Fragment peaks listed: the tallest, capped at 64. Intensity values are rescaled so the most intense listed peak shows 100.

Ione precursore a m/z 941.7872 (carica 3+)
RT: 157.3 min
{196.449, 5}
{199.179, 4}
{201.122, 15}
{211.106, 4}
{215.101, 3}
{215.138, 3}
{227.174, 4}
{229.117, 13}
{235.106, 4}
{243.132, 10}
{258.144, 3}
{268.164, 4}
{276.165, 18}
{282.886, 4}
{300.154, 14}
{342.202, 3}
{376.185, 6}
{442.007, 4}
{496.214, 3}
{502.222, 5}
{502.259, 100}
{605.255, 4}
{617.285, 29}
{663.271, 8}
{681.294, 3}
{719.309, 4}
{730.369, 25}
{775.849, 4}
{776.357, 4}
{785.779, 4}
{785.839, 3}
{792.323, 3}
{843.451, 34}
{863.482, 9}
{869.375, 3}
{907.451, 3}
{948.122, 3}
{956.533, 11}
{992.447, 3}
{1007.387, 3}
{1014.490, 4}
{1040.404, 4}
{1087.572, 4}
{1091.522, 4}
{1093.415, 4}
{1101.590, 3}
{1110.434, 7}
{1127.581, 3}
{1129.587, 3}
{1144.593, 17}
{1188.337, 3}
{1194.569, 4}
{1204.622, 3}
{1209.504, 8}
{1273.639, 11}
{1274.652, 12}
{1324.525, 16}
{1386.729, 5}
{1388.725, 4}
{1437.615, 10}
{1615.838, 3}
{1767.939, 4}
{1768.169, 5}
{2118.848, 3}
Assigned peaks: 199.179 (int IL-CO) | 201.122 (a2) | 211.106 (b2-H2O) | 215.101 (int VD) | 215.138 (int LE-CO) | 227.174 (int IL) | 229.117 (b2) | 235.106 (int FS) | 243.132 (int LE) | 276.165 (y2) | 300.154 (int LEG) | 342.202 (int DIL) | 376.185 (b3) | 502.259 (y4) | 617.285 (y5) | 663.271 (b6-H2O) | 681.294 (b6) | 730.369 (y6) | 792.323 (b7-H2O) | 843.451 (y7) | 956.533 (y8) | 1087.572 (y9) | 1093.415 (b10-NH3) | 1110.434 (b10) | 1127.581 (y10-NH3) | 1144.593 (y10) | 1209.504 (b11) | 1273.639 (y11) | 1274.652 (y11 iso1) | 1324.525 (b12) | 1386.729 (y12) | 1437.615 (b13)
Assignment: EVFSSMEDNAVDILEGMLLLDPETR
Confidence: 99%
Chemical formula: C121H195N29O44S2 | Precursor mass error: +1.5 ppm | Matched intensity: 77% | Bonds covered: 16 of 24 | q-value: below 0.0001 | Protein match: mitogen-activated protein kinase (zgc:171775, A0A671U8S3) | Organism: Sparus aurata | Order taken from the database: E1-V2, S4-M6, E7-A10, P22-E23, T24-R25

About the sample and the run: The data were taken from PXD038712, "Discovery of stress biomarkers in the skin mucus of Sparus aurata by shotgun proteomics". The specimen is from Sparus aurata. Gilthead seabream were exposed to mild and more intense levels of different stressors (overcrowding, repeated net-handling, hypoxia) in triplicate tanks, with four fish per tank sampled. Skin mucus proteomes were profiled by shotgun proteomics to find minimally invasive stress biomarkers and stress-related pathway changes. The sample: material: skin mucus; treatment: hypoxia. Digestion: trypsin. Analysis was carried out on Q Exactive.